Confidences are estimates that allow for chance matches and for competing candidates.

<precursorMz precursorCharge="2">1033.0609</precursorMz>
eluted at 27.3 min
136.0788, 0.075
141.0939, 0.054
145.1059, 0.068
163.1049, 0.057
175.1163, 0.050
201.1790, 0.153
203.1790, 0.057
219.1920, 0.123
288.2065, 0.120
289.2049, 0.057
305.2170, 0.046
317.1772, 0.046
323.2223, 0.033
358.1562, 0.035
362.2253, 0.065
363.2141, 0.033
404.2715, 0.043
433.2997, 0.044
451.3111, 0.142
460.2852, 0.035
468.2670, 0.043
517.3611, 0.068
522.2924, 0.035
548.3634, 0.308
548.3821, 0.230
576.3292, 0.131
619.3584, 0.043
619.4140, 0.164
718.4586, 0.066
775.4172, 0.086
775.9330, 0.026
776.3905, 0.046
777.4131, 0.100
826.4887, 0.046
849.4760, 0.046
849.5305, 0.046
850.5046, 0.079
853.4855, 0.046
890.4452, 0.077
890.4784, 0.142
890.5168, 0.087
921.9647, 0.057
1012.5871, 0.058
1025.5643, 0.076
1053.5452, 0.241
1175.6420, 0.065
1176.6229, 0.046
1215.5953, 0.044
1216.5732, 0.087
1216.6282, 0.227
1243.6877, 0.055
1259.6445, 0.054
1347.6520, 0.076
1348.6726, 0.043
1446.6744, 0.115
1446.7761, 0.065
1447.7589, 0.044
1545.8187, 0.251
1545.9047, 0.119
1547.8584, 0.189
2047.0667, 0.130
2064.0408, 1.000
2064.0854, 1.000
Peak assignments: 451.3111 y1; 548.3634 y2; 619.4140 y3; 849.5305 y5; 1012.5871 y6; 1175.6420 y7; 576.3292 b3; 777.4131 b5; 890.4784 b6; 1053.5452 b7; 1216.6282 b8; 1347.6520 b9; 433.2997 a2
Sequence: (+304.21)-GVDNSIYYMVAPK(+304.21)
P(correct): 0.99
Next best: none found
Cleavages seen: 9 of 12
Stretches of unproven order: G1-D3, N4-S5

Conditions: This one is from Arachis hypogaea. Experimental condition: run type: fraction series; material: shell; extract: high-pH reversed-phase peptide fraction; itraq channels: mixed treatment conditions. Cleaved with trypsin. Data were collected on TripleTOF 5600.